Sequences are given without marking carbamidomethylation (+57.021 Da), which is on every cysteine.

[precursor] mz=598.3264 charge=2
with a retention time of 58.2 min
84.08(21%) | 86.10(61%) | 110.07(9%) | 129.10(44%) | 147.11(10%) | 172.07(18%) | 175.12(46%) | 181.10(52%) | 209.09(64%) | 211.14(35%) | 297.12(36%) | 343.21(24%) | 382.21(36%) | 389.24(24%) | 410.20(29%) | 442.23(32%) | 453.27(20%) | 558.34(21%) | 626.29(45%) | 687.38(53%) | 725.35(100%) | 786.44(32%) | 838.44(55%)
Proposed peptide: [Gln->pyro-Glu]-QQGLVESKPAR
Posterior probability: 99%
Elemental formula: C51H86N16O17
Calculated mass: 1194.6357 Da
Explained intensity: 57%
Bonds covered: 7 of 10
Species: Pseudomonas putida
What each peak is:
175.12  y1+
343.21  y3+
558.34  y5+
687.38  y6+
786.44  y7+
297.12  b3+
410.20  b4+
725.35  b7+
382.21  a4+
442.23  internal-ESKP
84.08  imm. K-NH3
86.10  imm. L/I

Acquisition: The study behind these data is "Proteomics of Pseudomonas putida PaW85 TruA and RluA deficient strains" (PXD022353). Organism: Pseudomonas putida KT2440. Conditions of this sample: strain: PaW85 (KT2440 isogenic); material: whole cells; genotype: rluA deletion; medium: M9 glucose + casamino acids; time: mid-log phase. Peptides were produced with trypsin as the protease. Spectra from LTQ Orbitrap XL.